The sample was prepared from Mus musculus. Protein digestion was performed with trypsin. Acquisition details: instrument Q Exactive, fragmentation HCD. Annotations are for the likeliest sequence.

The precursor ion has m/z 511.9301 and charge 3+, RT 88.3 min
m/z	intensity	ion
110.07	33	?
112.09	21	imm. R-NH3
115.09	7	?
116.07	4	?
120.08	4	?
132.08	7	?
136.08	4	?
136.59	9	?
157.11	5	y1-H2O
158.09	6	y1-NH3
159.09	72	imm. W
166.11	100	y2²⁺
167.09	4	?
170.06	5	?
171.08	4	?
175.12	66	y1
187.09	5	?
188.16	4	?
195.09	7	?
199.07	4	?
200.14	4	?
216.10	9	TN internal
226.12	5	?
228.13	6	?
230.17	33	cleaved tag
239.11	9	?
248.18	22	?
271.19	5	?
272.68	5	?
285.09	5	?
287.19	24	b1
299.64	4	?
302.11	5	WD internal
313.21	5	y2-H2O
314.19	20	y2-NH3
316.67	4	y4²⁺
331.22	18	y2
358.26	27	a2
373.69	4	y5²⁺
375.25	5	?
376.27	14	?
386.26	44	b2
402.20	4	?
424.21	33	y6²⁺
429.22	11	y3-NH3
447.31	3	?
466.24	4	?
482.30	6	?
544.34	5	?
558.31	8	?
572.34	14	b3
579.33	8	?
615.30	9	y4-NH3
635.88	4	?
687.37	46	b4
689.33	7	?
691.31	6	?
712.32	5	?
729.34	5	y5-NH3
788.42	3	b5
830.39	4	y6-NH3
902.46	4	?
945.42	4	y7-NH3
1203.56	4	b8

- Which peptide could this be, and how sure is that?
  1) [TMT6plex]-GVWDTNWDRR, confident

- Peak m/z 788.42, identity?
  m/z 788.42 is labelled b5, which refers to the first 5 residues (GVWDT), charge 1+.

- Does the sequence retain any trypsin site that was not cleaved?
  Uncut after R9; total 1.